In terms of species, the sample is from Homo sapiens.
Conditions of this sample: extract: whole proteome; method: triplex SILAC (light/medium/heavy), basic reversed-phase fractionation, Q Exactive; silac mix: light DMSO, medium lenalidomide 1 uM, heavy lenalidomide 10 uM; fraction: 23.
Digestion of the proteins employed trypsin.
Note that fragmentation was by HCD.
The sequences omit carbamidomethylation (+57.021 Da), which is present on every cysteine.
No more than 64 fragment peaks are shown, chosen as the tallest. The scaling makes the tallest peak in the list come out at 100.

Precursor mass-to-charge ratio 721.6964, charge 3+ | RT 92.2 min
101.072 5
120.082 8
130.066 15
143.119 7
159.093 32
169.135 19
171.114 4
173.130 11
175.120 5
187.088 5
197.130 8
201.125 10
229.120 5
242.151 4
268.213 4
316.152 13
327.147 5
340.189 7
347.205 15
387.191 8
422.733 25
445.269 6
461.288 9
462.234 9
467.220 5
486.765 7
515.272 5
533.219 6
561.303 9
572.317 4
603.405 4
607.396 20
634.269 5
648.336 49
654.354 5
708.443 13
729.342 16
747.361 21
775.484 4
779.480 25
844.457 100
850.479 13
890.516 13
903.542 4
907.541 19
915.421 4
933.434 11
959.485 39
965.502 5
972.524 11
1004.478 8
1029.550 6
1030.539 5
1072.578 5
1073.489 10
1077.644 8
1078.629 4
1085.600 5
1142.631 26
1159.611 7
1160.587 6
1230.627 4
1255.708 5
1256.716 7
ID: FGPCATLWASLDPVSVDTAR
Assignment confidence: 99%
Runners-up: none
Monoisotopic mass: 2162.0466 Da; Precursor error: +9.6 ppm; Share of listed intensity explained: 61%; Bonds covered: 13 of 19; Protein: FH1/FH2 domain-containing protein 1 (FHOD1, Q9Y613); Organism: Homo sapiens; Order not shown by the fragments: F1-A5, P13-V14, T18-A19
Annotation: y8 = 844.46 | y6 = 648.34 | y9 = 959.49 | immonium W = 159.09 | y8++ = 422.73 | b7 = 747.36 | internal PV-CO = 169.14 | b7-H2O = 729.34 | y3 = 347.21 | internal SLD = 316.15 | internal SL-CO = 173.13 | b8 = 933.43 | b10-H2O = 1073.49 | internal SL = 201.13 | y4 = 462.23 | y5 = 561.30 | internal PV = 197.13 | immonium F = 120.08 | b9 = 1004.48 | internal ASLD = 387.19 | y11 = 1159.61 | b5 = 533.22 | b6 = 634.27 | y10 = 1072.58 | b2-H2O = 187.09 | internal LD = 229.12 | y1 = 175.12 | b8-H2O = 915.42